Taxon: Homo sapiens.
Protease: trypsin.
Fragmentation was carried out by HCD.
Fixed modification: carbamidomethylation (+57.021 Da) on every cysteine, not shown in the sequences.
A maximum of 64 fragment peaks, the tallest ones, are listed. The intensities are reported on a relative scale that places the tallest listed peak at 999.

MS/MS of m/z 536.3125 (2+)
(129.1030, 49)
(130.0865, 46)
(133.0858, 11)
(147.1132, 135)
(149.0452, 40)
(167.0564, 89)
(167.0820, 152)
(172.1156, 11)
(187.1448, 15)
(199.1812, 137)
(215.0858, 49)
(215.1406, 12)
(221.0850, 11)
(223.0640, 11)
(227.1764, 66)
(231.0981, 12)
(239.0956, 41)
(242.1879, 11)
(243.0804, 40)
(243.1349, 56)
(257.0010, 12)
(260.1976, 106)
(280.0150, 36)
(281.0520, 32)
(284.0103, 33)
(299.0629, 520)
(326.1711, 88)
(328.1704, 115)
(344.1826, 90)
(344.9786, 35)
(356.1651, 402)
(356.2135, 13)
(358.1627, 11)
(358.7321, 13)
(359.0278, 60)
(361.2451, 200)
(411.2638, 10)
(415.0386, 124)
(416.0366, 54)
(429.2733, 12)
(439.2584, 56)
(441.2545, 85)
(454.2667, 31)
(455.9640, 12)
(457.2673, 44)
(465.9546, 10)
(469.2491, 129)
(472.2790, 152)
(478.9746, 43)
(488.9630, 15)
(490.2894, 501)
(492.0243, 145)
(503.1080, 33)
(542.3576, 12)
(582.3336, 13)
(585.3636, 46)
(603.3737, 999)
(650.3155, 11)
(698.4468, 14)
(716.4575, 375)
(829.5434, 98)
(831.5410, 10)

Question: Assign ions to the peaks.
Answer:
y_1-H2O	129.1030
y_1-NH3	130.0865
y_1	147.1132
TL-CO internal	187.1448
LL-CO internal	199.1812
a_2	215.0858
TL internal	215.1406
LL internal	227.1764
ET internal	231.0981
y_2-H2O	242.1879
b_2	243.0804
LE internal	243.1349
y_2	260.1976
LET-H2O internal	326.1711
a_3	328.1704
LET internal	344.1826
b_3	356.1651
y_6 2+	358.7321
y_3	361.2451
a_4	441.2545
LLET internal	457.2673
b_4	469.2491
y_4-H2O	472.2790
y_4	490.2894
b_5	582.3336
y_5-H2O	585.3636
y_5	603.3737
y_6-H2O	698.4468
y_6	716.4575
y_7	829.5434

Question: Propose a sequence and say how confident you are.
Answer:
1) [Gln->pyro-Glu]-QMLLLETLK (0.99)

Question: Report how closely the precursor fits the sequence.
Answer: By calculation the m/z is 536.3096, which means an error of +5.5 ppm.

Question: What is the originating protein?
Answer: Single-strand DNA endonuclease ASTE1 (ASTE1, Q2TB18), residues 441 to 449.

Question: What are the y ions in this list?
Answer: y1, y2, y3, y4, y5, y6 and y7.